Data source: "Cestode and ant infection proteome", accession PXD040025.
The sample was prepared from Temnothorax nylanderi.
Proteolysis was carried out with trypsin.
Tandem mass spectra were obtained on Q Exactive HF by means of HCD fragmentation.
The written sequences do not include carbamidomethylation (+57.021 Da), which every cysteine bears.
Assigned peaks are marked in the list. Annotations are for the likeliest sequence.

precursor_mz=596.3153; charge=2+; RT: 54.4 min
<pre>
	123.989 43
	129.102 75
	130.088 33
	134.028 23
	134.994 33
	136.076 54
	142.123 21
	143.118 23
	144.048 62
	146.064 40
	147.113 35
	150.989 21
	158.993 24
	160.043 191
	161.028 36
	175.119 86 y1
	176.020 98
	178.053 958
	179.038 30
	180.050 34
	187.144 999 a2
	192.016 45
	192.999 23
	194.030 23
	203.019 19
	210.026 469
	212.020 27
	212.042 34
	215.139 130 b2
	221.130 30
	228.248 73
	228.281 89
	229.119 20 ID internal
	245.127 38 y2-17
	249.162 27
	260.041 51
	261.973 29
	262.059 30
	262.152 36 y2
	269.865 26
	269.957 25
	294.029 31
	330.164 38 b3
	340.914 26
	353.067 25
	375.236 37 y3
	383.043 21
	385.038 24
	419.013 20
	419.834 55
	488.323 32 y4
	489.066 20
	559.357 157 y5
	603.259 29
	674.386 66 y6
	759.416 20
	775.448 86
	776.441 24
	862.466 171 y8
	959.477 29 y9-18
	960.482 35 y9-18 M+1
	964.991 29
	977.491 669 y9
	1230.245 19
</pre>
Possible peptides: {"TIDSTDAIISR": 0.99}
Calculated monoisotopic mass: 1190.6143 Da | Mass error: +1.5 ppm | Share of listed intensity explained: 44% | Neutral mass: 1190.616 Da | Stretches of unproven order: T1-I2, S4-T5